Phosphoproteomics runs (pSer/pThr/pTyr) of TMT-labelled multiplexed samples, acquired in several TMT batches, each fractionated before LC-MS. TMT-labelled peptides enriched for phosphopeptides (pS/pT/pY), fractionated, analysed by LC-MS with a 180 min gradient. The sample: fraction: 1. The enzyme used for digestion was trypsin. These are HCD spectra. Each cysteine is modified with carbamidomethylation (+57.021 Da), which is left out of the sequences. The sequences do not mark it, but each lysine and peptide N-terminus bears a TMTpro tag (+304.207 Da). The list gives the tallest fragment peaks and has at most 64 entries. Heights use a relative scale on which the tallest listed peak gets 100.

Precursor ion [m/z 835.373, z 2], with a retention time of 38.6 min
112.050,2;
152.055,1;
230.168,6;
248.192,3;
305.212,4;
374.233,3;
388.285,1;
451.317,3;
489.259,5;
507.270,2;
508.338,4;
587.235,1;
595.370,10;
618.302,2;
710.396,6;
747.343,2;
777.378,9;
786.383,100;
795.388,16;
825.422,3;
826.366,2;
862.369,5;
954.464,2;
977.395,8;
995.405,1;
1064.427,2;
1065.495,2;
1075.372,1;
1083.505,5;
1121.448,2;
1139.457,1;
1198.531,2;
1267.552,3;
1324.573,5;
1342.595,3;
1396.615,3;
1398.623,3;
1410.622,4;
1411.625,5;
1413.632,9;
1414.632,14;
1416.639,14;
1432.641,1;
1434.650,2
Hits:
1. S[+79.9663]DEEDDSGK [99%]
Formula: C52[13C]14H107N12[15N]4O31P
Calculated mass: 1668.7377 Da
Intensity explained: 60%
Cleavages seen: 8 of 8
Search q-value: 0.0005
Precursor neutral mass: 1668.731 Da
Termini: one end was not made by the enzyme
Order not fixed by the main ion series: none
Peaks accounted for:
precursor-H3PO4²⁺: 786.383
y3: 595.370
b6-H3PO4: 977.395
y4: 710.396
y7: 1083.505
b5-H3PO4: 862.369
b2-H3PO4: 489.259
y2: 508.338
whole tag: 305.212
y5: 825.422
y1: 451.317
y6: 954.464
y7-H2O: 1065.495
b4-H3PO4: 747.343
precursor-H2O²⁺: 826.366
y8: 1198.531
b3-H3PO4: 618.302
b8-H3PO4: 1121.448
b7-H3PO4: 1064.427
b2: 587.235
b6: 1075.372